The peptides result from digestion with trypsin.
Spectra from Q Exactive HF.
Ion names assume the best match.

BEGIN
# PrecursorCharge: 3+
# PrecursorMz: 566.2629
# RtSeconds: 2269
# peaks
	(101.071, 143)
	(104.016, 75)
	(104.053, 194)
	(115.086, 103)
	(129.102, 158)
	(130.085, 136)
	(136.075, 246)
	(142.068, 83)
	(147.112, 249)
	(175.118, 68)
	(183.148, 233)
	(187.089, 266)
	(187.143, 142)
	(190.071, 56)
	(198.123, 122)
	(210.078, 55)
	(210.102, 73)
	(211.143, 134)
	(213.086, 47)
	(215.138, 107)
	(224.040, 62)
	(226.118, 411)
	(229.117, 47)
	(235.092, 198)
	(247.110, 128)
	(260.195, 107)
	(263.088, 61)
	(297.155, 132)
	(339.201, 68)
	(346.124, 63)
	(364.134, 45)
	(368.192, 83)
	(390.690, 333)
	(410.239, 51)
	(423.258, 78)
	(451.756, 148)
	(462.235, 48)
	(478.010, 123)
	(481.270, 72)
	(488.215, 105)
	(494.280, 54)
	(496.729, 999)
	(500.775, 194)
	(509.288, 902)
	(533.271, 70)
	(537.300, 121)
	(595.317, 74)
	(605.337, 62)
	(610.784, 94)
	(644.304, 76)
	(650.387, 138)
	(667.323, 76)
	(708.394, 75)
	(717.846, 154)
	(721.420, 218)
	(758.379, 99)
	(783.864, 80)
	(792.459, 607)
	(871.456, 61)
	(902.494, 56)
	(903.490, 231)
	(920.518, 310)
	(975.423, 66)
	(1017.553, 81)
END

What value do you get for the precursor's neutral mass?
1695.767 Da, calculated as (m/z − 1.00728) × 3.

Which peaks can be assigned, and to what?
y1+ (175.12), y3+ (494.28), y6++ (390.69), y8++ (496.73), y10++ (610.78), y11++ (667.32), y12++ (717.85), b2+ (263.09), b3+ (364.13), y8-NH3+ (975.42), y8-NH3++ (488.22), b3-H2O+ (346.12), a2+ (235.09), immonium M (104.05), immonium Y (136.08)

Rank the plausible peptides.
1) MMTLLDPDNGDRYR: 99%
Probably co-isolated: LPQAALNYIK, charge 2, m/z 565.83; its peaks: y1+ (147.11), b2+ (211.14), y2+ (260.20), b3+ (339.20), b4+ (410.24), y3+ (423.26), y4+ (537.30), y5+ (650.39), y6+ (721.42), y7+ (792.46), y8+ (920.52)